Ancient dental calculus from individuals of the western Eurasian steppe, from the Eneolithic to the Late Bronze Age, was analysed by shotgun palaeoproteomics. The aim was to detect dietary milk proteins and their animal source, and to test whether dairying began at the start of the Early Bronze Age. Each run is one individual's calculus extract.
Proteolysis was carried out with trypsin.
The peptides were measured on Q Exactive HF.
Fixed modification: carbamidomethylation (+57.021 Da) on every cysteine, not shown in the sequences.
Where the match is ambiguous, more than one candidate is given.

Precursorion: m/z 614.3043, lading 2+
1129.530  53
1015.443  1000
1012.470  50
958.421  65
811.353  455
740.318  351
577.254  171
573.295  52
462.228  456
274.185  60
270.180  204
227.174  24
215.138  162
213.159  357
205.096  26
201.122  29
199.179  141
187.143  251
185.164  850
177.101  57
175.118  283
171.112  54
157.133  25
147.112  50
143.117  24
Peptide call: VLGFAYDTGER [firm]
Modified residues: none; Calculated monoisotopic mass: 1226.5932 Da; Precursor mass error: +0.7 ppm; Intensity explained: 83%; Cleavages seen: 7 of 10; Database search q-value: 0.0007; Observed mass: 1226.594 Da
Labelled peaks:
175.118  y1
462.228  y4
577.254  y5
740.318  y6
811.353  y7
958.421  y8
1015.443  y9
213.159  b2
270.180  b3
185.164  a2
143.117  internal LG-CO
171.112  internal LG
177.101  internal GF-CO
205.096  internal GF